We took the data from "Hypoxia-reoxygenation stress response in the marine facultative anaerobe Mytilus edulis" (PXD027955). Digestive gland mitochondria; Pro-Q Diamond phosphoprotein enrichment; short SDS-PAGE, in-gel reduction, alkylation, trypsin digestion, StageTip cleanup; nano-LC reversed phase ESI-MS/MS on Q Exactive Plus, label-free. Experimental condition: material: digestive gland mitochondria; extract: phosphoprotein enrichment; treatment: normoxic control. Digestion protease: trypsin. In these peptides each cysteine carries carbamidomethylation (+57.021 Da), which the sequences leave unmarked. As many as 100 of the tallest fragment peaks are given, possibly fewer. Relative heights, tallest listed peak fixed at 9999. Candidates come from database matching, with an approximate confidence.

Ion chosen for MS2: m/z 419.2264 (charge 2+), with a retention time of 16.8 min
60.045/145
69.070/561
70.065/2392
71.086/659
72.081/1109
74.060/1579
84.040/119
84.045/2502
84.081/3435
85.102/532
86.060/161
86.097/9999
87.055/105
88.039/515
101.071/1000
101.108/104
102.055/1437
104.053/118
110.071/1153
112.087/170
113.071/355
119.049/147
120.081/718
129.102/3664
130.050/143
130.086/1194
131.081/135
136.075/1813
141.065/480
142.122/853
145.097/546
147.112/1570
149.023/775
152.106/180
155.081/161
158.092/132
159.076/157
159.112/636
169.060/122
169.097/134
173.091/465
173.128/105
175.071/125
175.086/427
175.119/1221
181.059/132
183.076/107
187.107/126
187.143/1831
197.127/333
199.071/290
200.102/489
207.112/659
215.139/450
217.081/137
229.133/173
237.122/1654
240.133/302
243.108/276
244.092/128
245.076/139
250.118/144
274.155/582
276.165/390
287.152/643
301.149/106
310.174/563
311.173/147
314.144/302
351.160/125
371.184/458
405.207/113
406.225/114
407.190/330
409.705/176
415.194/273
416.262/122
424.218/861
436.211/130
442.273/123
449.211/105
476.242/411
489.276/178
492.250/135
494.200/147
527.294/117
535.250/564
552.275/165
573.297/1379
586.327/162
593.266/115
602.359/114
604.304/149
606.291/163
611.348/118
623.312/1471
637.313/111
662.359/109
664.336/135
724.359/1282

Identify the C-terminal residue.
Lysine [K].

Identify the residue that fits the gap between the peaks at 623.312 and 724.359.
gap=101.047; residue=threonine (T); residue mass=101.048

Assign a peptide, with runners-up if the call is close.
ITAQNYK
Chance of being right: 0.99

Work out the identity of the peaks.
immonium T (74.060); immonium Q-NH3 (84.045); immonium K-NH3 (84.081); immonium L/I (86.097); immonium N (87.055); immonium Q (101.071); immonium K (101.108); y1-H2O (129.102); y1-NH3 (130.086); immonium Y (136.075); y1 (147.112); a2 (187.143); b2-H2O (197.127); b2 (215.139); int(TAQ) (301.149); y2 (310.174); int(AQN) (314.144); y3-NH3 (407.190); int(TAQN) (415.194); y3 (424.218); y4-NH3 (535.250); y4 (552.275); y5-NH3 (606.291); y5 (623.312); y6 (724.359)

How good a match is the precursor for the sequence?
Using the theoretical m/z of 419.2269, one obtains an error of -1.2 ppm.

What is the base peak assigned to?
m/z 86.097 corresponds to immonium L/I, i.e. the immonium ion of leucine or isoleucine.

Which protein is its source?
ITK (MEDL_55836, A0A8S3UIP3), residues 20 to 26.